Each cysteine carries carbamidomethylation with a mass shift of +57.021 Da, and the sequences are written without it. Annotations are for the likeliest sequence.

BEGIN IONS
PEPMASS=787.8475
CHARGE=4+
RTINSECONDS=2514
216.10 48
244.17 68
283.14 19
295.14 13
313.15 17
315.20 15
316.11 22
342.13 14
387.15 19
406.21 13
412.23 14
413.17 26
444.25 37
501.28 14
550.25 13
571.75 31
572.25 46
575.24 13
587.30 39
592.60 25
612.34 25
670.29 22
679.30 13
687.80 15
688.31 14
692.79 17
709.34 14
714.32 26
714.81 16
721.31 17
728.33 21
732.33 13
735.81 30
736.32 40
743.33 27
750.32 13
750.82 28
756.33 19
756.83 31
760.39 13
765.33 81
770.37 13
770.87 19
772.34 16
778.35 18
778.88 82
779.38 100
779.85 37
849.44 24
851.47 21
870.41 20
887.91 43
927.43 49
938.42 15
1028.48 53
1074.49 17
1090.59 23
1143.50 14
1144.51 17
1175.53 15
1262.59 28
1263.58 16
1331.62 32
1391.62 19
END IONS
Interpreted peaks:
- 1028.48: y10
- 927.43: y9
- 216.10: b2
- 887.91: y17^2
- 736.32: b14^2
- 779.85: b15^2
- 571.75: b11^2
- 1262.59: y12
- 870.41: y8
- 1391.62: y13
- 313.15: PSQ internal
- 1175.53: y11
- 938.42: y18^2
- 687.80: b13^2
- 709.34: y6-NH3
- 412.23: y3
- 732.33: y21^3
- 295.14: PSQ-H2O internal
- 679.30: b13-NH3^2
Leading candidate: TNSDSALHQSTMTPSQAESFTGGSQDAHQK
Probability: 0.90
Mods: none; Intensity explained: 29%; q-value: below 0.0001; Protein match: CREB-regulated transcription coactivator 1 (Crtc1, Q68ED7); Residues: 149-178

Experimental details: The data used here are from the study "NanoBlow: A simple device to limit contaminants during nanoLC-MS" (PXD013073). The origin of the sample is Mus musculus. Whole mouse brain lysed in SDC, reduced/alkylated, trypsin digested, HLB-SPE cleanup; Easy-nLC 1000 with 7 cm C18-AQ column, 12 or 120 min gradients, Q Exactive positive mode, top-15 DDA HCD. The sample: material: brain tryptic digest; dose: 100 ng peptide injected. Proteins were proteolysed with trypsin. The peptide ions were fragmented by HCD; the mass spectrometer was Q Exactive.